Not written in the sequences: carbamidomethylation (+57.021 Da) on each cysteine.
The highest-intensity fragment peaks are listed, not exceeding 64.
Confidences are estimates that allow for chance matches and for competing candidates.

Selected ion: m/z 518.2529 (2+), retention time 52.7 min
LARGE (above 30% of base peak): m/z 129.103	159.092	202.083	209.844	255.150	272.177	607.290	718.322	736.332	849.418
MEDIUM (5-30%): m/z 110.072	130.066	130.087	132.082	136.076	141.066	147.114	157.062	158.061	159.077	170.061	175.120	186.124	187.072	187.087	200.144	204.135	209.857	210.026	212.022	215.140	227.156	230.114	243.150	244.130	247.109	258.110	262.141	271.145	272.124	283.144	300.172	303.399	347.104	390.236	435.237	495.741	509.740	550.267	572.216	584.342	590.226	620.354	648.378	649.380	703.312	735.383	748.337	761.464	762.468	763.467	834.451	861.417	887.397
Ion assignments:
y1-H2O	129.103
y1-NH3	130.087
y1	147.114
immonium W	159.092
y2-H2O	244.130
y2	262.141
a2	272.177
b2	300.172
internal-EGC	347.104
y3	390.236
precursor-NH3^2	509.740
y4	550.267
y5	607.290
y6-H2O	718.322
y6	736.332
y7	849.418
Peptide matches:
1. WLEGCKDK 99%
Calculated mass: 1034.4855 Da | Mass error: +5.5 ppm | Intensity explained: 45% | Bonds covered: 7 of 7 | Protein match: Cytochrome c oxidase subunit 5A, mitochondrial (COX5A, Q94514) | Protein positions: 96-103 | Protein's organism: Drosophila melanogaster | Residues the ladder does not order: none

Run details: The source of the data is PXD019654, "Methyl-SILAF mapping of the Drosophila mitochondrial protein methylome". Source species: Drosophila melanogaster. The peptides come from proteins digested with trypsin. Fragmentation technique: HCD.